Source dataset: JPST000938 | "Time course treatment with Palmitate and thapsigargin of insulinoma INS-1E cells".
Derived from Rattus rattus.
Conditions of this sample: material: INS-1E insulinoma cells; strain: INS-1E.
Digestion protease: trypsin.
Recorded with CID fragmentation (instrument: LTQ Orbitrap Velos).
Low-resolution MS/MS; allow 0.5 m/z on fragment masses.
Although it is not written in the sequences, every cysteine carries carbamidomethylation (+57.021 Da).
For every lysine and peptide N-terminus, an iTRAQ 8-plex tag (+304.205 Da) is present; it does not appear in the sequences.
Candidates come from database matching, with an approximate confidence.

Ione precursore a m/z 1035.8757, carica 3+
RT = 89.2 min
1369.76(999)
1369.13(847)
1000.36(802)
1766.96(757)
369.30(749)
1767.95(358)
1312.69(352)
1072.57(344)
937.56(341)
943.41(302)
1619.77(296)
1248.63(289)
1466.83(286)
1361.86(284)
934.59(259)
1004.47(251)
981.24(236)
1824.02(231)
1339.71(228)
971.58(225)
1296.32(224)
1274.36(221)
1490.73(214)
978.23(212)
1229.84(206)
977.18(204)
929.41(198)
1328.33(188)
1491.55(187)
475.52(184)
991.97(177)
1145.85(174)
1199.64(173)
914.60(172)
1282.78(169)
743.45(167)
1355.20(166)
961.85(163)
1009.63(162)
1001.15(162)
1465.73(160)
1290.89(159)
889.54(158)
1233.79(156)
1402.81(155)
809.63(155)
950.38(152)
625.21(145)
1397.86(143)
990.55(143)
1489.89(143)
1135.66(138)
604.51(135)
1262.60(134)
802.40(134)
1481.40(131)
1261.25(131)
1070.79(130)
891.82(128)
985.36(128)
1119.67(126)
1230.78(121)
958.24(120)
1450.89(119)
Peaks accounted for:
y3: 369.30
y6: 743.45
y8: 943.41
y9: 1072.57
y11: 1282.78
y12: 1339.71
y16²⁺: 929.41
b8: 1135.66
b9: 1248.63
b10: 1361.86
b11: 1490.73
b12: 1619.77
b13: 1766.96
b14: 1824.02
b21²⁺: 1312.69
b22²⁺: 1369.13
b11+i: 1491.55
b13+i: 1767.95
Suggested sequence: TTQQDVASLLEEFGPIESINM[+15.9949]IPPR, probability 99%
Modified residues: oxidation on M21
Calculated monoisotopic mass: 3104.6007 Da
Precursor mass error: +1.5 ppm
Cleavages seen: 12 of 24
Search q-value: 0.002
Stretches of unproven order: T1-S8, P15-I16, S18-I19, N20-M21, P23-R25